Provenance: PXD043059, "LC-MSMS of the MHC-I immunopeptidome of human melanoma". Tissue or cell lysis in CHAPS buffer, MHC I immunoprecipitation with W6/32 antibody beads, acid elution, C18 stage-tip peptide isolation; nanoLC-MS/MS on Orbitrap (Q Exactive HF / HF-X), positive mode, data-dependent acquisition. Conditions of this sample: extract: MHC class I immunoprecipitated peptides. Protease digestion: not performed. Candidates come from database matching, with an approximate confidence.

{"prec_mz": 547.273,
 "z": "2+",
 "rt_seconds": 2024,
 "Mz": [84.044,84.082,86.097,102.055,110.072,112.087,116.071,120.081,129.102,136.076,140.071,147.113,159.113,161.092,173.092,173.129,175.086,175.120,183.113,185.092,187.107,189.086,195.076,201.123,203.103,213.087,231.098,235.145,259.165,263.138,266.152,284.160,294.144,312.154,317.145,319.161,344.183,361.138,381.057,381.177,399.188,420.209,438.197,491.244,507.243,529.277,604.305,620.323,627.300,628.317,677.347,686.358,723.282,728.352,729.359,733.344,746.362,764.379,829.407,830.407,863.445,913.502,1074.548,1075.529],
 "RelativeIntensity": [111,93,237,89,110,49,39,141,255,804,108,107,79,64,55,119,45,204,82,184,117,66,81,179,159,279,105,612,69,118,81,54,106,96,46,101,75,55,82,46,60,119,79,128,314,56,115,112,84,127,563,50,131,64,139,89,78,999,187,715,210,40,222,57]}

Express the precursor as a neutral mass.
Multiplying (m/z − 1.00728) by 2 gives a neutral mass of 1092.531 Da.

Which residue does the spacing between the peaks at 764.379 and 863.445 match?
The interval measures 99.066 and matches valine (V), residue mass 99.068.

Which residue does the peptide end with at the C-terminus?
K, lysine.

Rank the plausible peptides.
ETVSGLSTGDK
Assignment confidence: 99%
Other possibilities: nothing close

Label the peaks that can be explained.
147.113 = y1; 319.161 = y3; 420.209 = y4; 507.243 = y5; 620.323 = y6; 677.347 = y7; 764.379 = y8; 863.445 = y9; 231.098 = b2; 129.102 = y1-H2O; 746.362 = y8-H2O; 213.087 = b2-H2O; 312.154 = b3-H2O; 399.188 = b4-H2O; 102.055 = a1; 203.103 = a2; 361.138 = internal-STGD; 84.044 = imm(E-H2O); 84.082 = imm(K-NH3); 86.097 = imm(L/I)

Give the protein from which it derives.
Probable E3 ubiquitin-protein ligase HECTD4 (HECTD4, Q9Y4D8), residues 1617 to 1627.